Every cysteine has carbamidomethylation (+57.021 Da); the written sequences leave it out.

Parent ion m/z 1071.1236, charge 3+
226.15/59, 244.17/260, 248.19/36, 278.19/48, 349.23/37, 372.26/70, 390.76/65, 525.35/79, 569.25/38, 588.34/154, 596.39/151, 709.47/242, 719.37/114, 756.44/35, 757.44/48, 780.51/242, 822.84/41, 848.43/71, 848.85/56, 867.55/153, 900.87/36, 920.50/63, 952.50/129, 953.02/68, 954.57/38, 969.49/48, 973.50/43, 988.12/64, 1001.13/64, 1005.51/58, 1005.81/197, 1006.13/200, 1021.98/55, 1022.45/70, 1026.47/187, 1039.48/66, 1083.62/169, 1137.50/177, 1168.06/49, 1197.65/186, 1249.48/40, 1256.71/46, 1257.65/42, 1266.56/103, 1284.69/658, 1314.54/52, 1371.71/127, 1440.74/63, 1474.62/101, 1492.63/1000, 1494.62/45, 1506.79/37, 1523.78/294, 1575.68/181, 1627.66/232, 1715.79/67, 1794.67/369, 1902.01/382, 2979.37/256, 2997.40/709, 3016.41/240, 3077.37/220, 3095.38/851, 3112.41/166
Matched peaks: 1492.63 [y(12)+] | 1284.69 [b(13)+] | 244.17 [y(2)+] | 709.47 [b(7)+] | 780.51 [b(8)+] | 1197.65 [b(12)+] | 1575.68 [y(13)-H3PO4+] | 1137.50 [y(9)+] | 1083.62 [b(11)+] | 588.34 [y(5)+] | 867.55 [b(9)+] | 596.39 [b(6)+] | 1371.71 [b(14)+] | 719.37 [y(6)+] | 1266.56 [y(10)+] | 1474.62 [y(12)-H2O+] | 525.35 [b(5)+] | 848.43 [y(7)+] | 372.26 [y(3)+] | 390.76 [b(8)++] | 1440.74 [b(15)-H3PO4+] | 226.15 [y(2)-H2O+] | 1256.71 [a(13)+] | 1249.48 [y(10)-NH3+] | 569.25 [y(9)++] | 954.57 [b(10)+]
Sequence: RLAALALASSENSSS(ph)T(ph)PEECEEMSEKPK
Estimated confidence: favoured
Alternative assignments: RLAALALASSENSS(ph)ST(ph)PEECEEMSEKPK [outside chance]
Same sequence; the site is what is uncertain.

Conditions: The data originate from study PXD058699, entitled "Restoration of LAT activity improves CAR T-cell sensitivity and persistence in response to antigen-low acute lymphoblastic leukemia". Sampled organism(s): Homo sapiens. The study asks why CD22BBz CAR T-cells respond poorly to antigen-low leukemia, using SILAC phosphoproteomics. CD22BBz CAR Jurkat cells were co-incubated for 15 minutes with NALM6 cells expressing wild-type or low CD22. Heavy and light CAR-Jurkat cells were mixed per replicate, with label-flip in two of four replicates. Protease for the digest: trypsin. The instrument used was Q Exactive HF-X. Where isotope peaks gave a fragment's charge, it was converted to its singly charged m/z.